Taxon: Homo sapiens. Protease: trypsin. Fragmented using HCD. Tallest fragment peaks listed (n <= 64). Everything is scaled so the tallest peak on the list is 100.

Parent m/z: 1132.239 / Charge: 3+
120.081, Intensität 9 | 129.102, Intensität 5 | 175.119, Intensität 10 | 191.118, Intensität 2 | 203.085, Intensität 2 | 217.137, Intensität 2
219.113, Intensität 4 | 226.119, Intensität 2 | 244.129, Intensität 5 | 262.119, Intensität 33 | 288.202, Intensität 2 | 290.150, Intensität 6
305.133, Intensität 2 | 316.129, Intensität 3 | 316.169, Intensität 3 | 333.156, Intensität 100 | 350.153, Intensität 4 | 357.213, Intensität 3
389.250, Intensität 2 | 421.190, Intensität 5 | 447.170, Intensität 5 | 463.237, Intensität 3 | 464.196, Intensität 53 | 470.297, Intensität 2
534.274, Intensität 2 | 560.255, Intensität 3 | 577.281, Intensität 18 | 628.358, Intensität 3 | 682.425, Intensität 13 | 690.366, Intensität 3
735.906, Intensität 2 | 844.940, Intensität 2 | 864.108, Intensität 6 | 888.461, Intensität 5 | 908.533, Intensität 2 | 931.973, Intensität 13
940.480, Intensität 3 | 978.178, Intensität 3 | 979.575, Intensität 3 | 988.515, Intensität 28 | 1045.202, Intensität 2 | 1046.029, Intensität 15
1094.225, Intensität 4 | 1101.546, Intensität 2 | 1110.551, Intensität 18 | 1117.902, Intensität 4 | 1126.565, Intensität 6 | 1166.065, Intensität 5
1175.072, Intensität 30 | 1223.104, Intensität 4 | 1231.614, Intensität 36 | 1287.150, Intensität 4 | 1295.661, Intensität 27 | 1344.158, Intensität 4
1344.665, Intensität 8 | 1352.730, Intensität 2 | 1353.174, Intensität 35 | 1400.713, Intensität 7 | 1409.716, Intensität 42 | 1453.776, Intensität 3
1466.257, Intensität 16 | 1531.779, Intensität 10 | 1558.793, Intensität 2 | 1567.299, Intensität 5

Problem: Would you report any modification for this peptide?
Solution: Yes, it bears carbamylation on the N-terminus.

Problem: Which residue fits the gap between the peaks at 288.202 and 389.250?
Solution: The distance between the peaks is 101.048, which fits the residue mass of threonine (T), 101.048.

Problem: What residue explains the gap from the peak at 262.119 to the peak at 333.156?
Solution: Here the gap is 71.037, a match for alanine (A) with its residue mass of 71.037.

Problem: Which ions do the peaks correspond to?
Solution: 175.119 -> y1, 288.202 -> y2, 389.250 -> y3, 682.425 -> y6, 628.358 -> y12++, 735.906 -> y14++, 844.940 -> y16++, 888.461 -> y17++, 931.973 -> y18++, 988.515 -> y19++, 1046.029 -> y20++, 1110.551 -> y21++, 1175.072 -> y22++, 1231.614 -> y23++, 1295.661 -> y24++, 1353.174 -> y25++, 1409.716 -> y26++, 1466.257 -> y27++, 1531.779 -> y28++, 1567.299 -> y29++, 1045.202 -> y29+++, 1094.225 -> y30+++, 262.119 -> b2, 333.156 -> b3, 464.196 -> b4, 577.281 -> b5, 690.366 -> b6, 908.533 -> y8-NH3, 979.575 -> y9-NH3, 1352.730 -> y13-NH3, 1453.776 -> y14-NH3, 1101.546 -> y21-H2O++, 1166.065 -> y22-H2O++, 1223.104 -> y23-NH3++, 1287.150 -> y24-NH3++, 1344.158 -> y25-H2O++, 1344.665 -> y25-NH3++, 1400.713 -> y26-H2O++, 1558.793 -> y29-NH3++, 1126.565 -> parent-NH3+++, 191.118 -> internal-FA-CO, 203.085 -> internal-AM, 219.113 -> internal-FA, 244.129 -> internal-DK, 316.169 -> internal-AMI, 350.153 -> internal-FAM, 357.213 -> internal-IDK, 463.237 -> internal-FAMI, 470.297 -> internal-IIDK, 120.081 -> F immonium

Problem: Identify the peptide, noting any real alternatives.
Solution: {"(+43.01)-AFAMIIDKLEEDISSSMTNSTAASRPPVTLR": "99%"}